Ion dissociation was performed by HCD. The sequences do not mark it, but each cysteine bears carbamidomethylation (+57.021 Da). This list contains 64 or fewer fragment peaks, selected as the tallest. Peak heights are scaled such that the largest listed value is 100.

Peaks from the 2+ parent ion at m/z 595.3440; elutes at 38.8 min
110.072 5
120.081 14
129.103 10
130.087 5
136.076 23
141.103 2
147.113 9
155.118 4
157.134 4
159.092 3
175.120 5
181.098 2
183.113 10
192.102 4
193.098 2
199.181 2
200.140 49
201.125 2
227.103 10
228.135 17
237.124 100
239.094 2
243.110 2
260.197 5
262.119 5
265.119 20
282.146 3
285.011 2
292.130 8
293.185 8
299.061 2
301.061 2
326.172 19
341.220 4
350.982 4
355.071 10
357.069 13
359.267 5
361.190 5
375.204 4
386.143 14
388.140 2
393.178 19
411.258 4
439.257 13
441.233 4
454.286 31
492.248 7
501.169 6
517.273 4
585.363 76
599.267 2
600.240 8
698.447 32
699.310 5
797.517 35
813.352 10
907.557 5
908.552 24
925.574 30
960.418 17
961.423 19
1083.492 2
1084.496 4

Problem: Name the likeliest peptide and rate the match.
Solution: TYQVIPEVIK, 0.99

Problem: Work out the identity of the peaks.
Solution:
- y1-H2O, 129.103
- y1-NH3, 130.087
- imm. Y, 136.076
- y1, 147.113
- int. QV-CO, 200.140
- int. PE, 227.103
- int. QV, 228.135
- a2, 237.124
- y2, 260.197
- b2, 265.119
- int. YQ, 292.130
- y5^2, 293.185
- int. PEV, 326.172
- int. QVI, 341.220
- y3, 359.267
- b3, 393.178
- int. VIPE, 439.257
- y8-H2O^2, 454.286
- b4, 492.248
- y5, 585.363
- y6, 698.447
- y7, 797.517
- y8-H2O, 907.557
- y8-NH3, 908.552
- y8, 925.574

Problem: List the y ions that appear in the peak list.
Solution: y1, y2, y3, y5, y6, y7 and y8.

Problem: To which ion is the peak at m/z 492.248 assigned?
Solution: The ion b4 gives the peak at m/z 492.248; it corresponds to the first 4 residues (TYQV), charge 1+.